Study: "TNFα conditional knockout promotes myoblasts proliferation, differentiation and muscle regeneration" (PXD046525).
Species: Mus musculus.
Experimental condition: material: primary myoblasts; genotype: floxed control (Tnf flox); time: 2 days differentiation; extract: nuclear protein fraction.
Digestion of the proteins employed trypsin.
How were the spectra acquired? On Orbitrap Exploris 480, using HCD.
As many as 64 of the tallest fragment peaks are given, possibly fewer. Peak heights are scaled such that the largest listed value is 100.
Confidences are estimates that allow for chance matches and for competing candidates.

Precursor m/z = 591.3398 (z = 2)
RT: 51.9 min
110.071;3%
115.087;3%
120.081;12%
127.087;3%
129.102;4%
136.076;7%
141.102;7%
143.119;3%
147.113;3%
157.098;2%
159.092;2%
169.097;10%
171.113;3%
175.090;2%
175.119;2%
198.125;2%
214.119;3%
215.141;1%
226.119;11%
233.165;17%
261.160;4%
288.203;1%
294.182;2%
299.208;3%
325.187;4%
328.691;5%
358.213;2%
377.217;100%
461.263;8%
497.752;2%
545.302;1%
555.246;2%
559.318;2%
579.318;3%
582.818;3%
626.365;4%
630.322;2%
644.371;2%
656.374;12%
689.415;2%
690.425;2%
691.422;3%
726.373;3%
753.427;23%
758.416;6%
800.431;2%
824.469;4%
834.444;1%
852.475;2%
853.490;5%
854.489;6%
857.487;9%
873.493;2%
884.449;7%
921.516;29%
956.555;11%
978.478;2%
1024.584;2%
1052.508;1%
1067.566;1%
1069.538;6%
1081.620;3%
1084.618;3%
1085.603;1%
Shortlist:
* FIPAPPSSPLR: 0.99
Molecular formula: C56H88N14O14
Calculated mass: 1180.6604 Da
From protein: CCR4-NOT transcription complex subunit 10 (Cnot10, Q8BH15)
Position in protein: 514-524
Precursor neutral mass: 1180.665 Da
Marked peaks: F immonium (120.081) | internal PA-CO (141.102) | internal PA (169.097) | y(1) (175.119) | a(2) (233.165) | b(2) (261.160) | y(2) (288.203) | y(6)++ (328.691) | b(3) (358.213) | y(7)++ (377.217) | y(9)++ (461.263) | y(5) (559.318) | internal PPSSPL (579.318) | y(6) (656.374) | y(7) (753.427) | y(8) (824.469) | y(9) (921.516)